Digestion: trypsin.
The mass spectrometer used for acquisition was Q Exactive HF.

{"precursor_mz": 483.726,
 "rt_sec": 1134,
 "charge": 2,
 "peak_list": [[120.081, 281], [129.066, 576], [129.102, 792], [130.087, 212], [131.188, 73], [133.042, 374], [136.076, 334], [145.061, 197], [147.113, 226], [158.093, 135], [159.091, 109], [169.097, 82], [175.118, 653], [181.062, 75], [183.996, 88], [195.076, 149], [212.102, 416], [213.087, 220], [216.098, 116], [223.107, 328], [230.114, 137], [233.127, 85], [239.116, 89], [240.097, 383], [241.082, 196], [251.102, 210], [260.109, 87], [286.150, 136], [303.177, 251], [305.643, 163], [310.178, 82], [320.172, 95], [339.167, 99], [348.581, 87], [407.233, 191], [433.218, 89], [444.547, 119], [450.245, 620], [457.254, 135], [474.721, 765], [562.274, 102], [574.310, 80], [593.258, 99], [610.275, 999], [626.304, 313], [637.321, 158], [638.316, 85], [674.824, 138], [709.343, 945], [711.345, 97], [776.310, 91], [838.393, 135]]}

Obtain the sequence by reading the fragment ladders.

The precursor m/z of 483.726 at charge 2+ translates to a neutral mass of 965.437 Da.

Starting from water plus a proton (19.018), the y series reads from the C-terminus:
y1 175.118: +156.100 = R
y2 303.177: +128.059 = Q
y3 450.245: +147.068 = F
y4 610.275: +160.030 = C(+57.02)
y5 709.343: +99.068 = V
y6 838.393: +129.050 = E
From the last y ion up to MH+: 128.05 = Q

Peptide matched to the spectrum: QEVC(+57.02)FQR, computed mass 965.439 Da.

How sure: very high
Marked peaks: 120.08 is imm F, 133.04 is imm C(cam), 158.09 is y1-NH3+, 175.12 is y1+, 230.11 is a2+, 240.10 is b2-H2O+, 241.08 is b2-NH3+, 286.15 is y2-NH3+, 303.18 is y2+, 305.64 is y4++, 339.17 is b3-H2O+, 433.22 is y3-NH3+, 450.25 is y3+, 474.72 is precursor-H2O++, 610.28 is y4+, 709.34 is y5+, 838.39 is y6+